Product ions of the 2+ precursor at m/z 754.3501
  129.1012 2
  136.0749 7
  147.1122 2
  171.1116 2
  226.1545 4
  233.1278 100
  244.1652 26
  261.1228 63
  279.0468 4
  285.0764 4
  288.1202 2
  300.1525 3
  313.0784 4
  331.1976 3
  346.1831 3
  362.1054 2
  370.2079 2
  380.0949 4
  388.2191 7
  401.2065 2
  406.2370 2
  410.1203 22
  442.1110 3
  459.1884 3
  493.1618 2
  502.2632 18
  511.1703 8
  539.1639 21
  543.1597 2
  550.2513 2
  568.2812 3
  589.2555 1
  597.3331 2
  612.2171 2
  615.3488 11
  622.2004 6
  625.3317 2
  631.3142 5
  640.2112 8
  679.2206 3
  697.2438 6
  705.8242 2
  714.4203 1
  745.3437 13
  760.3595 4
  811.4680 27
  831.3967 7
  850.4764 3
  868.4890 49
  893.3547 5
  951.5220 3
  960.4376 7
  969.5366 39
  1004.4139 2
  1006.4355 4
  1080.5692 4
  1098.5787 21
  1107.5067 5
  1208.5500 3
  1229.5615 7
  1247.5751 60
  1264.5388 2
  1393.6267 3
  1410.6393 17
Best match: PYC(mmts)ETGPVINGSPK 99%
Modified residues: methylthio (MMTS) blocking on C3 | Chemical formula: C65H102N16O21S2 | Calculated mass: 1506.6847 Da | Error: +0.6 ppm | Residues the ladder does not order: none
What each peak is:
ion	m/z
a2	233.13
b2	261.12
y12	1247.58
y9	868.49
y10	969.54
y8	811.47
y2	244.17
b3	410.12
y11	1098.58
b4	539.16
y5	502.26
y13	1410.64
parent-H2O(2+)	745.34
y6	615.35
b5	640.21
a4	511.17
Imm-Y	136.07
y4	388.22
y12-H2O	1229.56
b5-H2O	622.20
b8	893.35
y2-H2O	226.15
y11-H2O	1080.57
C(mmts)E internal	279.05
C(mmts)ET internal	380.09
b9	1006.44
y10-H2O	951.52
YC(mmts)E internal	442.11
y3	331.20
y9-H2O	850.48
b6-H2O	679.22
a5	612.22
y4-H2O	370.21
y13(2+)	705.82
y1	147.11
y6-H2O	597.33
ETG internal	288.12
b12	1264.54
y1-H2O	129.10
y8(2+)	406.24
YC(mmts)ET internal	543.16
y7	714.42

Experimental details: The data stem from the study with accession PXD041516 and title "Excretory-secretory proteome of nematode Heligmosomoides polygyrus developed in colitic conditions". The material is from Heligmosomoides polygyrus bakeri. Recorded for this sample: material: excretory-secretory products; time: L4 stage (6 days post infection). Proteins were subjected to digestion with trypsin. Instrument: LTQ Orbitrap Elite.